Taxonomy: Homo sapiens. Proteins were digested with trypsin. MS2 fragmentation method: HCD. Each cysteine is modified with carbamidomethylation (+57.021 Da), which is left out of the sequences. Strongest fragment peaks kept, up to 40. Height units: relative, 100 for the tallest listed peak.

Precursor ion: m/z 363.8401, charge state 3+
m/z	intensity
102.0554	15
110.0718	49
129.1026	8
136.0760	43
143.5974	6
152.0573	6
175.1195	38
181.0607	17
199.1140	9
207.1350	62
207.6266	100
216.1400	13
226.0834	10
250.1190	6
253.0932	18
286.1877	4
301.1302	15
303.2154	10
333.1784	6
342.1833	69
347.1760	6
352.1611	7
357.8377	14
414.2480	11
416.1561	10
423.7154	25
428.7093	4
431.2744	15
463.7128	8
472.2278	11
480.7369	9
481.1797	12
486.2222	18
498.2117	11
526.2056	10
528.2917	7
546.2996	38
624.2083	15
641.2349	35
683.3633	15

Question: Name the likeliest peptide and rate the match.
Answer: ENYHDQKR, high

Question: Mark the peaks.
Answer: 102.0554 [a1], 110.0718 [imm H], 136.0760 [imm Y], 143.5974 [y2-NH3 2+], 175.1195 [y1], 207.6266 [y3-NH3 2+], 216.1400 [y3 2+], 226.0834 [b2-H2O], 253.0932 [internal-HD], 286.1877 [y2-NH3], 301.1302 [internal-YH], 303.2154 [y2], 333.1784 [y5-H2O 2+], 342.1833 [y5 2+], 357.8377 [prec-H2O 3+], 414.2480 [y3-NH3], 416.1561 [internal-YHD], 423.7154 [y6 2+], 431.2744 [y3], 472.2278 [y7-NH3 2+], 480.7369 [y7 2+], 526.2056 [b4-H2O], 528.2917 [y4-H2O], 546.2996 [y4], 641.2349 [b5-H2O], 683.3633 [y5]

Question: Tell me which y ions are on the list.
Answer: y1, y2, y3, y4, y5, y6 and y7.